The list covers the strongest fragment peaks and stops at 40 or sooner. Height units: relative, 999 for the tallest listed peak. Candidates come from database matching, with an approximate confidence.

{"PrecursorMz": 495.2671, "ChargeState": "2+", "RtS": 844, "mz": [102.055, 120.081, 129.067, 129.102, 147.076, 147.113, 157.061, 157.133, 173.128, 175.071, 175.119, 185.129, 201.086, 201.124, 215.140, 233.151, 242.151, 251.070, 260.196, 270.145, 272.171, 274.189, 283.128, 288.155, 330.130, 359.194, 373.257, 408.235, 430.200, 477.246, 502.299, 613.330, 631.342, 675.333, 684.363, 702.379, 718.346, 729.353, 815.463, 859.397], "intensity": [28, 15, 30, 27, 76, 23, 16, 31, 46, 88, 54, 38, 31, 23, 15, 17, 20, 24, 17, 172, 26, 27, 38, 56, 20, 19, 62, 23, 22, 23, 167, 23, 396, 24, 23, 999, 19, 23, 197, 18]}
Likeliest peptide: SSIAEEVVR, 99%
Mods: none
Error: +0.7 ppm
Matched intensity: 87%
Bond coverage: 7 of 8
Source protein: TIGR00255 family protein (SAMN02745219_00478, A0A1M6BQM2)
Position in protein: 217-225
Peak assignments: 102.06 -> imm. E; 147.08 -> a2+; 157.06 -> b2-H2O+; 157.13 -> int IA-CO; 173.13 -> int SI-CO; 175.07 -> b2+; 175.12 -> y1+; 185.13 -> int IA; 201.09 -> int AE; 201.12 -> int SI; 270.15 -> b3-H2O+; 274.19 -> y2+; 288.16 -> b3+; 330.13 -> int AEE; 359.19 -> b4+; 373.26 -> y3+; 408.24 -> y7++; 502.30 -> y4+; 613.33 -> y5-H2O+; 631.34 -> y5+; 684.36 -> y6-H2O+; 702.38 -> y6+; 815.46 -> y7+

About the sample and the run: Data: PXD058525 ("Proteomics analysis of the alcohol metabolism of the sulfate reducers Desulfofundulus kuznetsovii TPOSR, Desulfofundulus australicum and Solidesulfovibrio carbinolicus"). Sample details: organism: Desulfofundulus kuznetsovii; strain: TPOSR; material: cells; genotype: wild type; treatment: electron donor: butanol; dose: 5 mM; medium: sulfate basal medium with cobalt and vitamin B12; time: mid-exponential phase; setting: 55 °C. Digestion of the proteins employed trypsin. For these measurements the instrument was Orbitrap Exploris 480 and fragmentation was done by HCD.